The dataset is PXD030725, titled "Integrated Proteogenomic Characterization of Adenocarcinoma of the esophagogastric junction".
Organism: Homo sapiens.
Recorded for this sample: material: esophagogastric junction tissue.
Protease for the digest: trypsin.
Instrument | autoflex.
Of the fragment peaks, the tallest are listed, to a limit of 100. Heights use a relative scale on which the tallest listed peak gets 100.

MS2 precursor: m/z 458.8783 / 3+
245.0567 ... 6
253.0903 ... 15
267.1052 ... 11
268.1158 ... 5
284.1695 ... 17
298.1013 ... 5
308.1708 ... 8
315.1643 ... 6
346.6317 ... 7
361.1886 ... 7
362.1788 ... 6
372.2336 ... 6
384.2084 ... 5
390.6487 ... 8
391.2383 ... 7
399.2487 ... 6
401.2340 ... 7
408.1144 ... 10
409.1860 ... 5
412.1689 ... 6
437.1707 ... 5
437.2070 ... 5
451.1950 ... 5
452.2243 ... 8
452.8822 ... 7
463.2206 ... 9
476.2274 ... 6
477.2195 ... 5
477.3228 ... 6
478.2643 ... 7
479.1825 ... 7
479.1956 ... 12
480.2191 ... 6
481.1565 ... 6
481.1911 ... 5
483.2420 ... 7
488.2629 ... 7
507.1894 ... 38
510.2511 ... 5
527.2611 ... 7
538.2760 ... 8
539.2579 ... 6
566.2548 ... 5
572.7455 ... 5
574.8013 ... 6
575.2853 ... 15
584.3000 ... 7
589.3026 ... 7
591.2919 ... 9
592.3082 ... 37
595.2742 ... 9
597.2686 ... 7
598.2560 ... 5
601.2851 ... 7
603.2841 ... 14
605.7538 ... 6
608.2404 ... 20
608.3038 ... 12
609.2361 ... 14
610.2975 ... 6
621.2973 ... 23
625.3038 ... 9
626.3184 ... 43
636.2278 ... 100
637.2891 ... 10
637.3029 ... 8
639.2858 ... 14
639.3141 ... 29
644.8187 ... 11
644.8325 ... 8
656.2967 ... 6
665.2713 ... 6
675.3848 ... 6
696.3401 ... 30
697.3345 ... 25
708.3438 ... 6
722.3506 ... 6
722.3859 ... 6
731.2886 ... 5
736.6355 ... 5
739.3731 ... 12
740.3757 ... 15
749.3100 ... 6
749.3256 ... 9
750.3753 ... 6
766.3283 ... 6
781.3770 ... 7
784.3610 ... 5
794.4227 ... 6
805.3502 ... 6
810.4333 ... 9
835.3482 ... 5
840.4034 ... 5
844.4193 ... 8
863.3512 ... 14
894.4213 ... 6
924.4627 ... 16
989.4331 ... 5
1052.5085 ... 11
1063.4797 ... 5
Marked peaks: 284.1695 is y2 | 626.3184 is y5 | 245.0567 is b2 | 408.1144 is b3 | 507.1894 is b4 | 636.2278 is b5 | 749.3100 is b6 | 863.3512 is b7 | 608.3038 is y5-H2O | 605.7538 is b10-H2O++ | 480.2191 is int. NIDH
ID: M[Oxidation]D[Dehydrated]YVEINIDHK
Confidence: 80%
Next best: M[Oxidation]DYVE[Dehydrated]INIDHK (5%)